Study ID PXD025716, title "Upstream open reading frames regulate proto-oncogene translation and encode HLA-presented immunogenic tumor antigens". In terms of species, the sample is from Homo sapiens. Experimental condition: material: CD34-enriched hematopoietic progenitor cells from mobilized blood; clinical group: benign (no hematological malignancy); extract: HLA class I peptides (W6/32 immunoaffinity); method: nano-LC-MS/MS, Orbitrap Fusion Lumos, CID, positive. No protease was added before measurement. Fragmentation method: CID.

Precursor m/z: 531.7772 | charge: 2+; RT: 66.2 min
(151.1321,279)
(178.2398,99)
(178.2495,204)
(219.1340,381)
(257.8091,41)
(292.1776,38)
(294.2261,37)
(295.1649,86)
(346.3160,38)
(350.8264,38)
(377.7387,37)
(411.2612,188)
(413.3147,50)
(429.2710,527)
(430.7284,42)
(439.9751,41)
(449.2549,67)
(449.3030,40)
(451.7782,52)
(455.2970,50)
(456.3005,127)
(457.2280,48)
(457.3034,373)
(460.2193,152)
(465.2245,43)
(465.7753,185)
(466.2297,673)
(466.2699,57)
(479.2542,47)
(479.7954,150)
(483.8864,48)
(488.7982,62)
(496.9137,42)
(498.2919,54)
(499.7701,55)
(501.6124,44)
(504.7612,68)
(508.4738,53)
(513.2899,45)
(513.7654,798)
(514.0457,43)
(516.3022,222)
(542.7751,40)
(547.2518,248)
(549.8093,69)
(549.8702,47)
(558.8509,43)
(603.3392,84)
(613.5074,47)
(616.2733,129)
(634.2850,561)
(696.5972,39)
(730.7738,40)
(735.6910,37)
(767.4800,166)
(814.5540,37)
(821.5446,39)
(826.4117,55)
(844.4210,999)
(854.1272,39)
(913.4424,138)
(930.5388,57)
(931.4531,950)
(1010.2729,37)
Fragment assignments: y2 (219.1340), y4-H2O (411.2612), y4 (429.2710), b4 (460.2193), y5-H2O (498.2919), y5 (516.3022), b5 (547.2518), y6 (603.3392), b6-H2O (616.2733), b6 (634.2850), b8-H2O (826.4117), b8 (844.4210), b9-H2O (913.4424), b9 (931.4531)
Candidate: SPFQSSPLSL
Estimated confidence: 99%
Alternative assignments: none in contention
Modifications: none; Calculated mass: 1061.5393 Da; Error: +0.5 ppm; Intensity explained: 49%; Cleavages seen: 5 of 9; Protein's organism: Homo sapiens; Measured neutral mass: 1061.540 Da; Residues whose order the peaks leave open: S1-Q4, P7-L8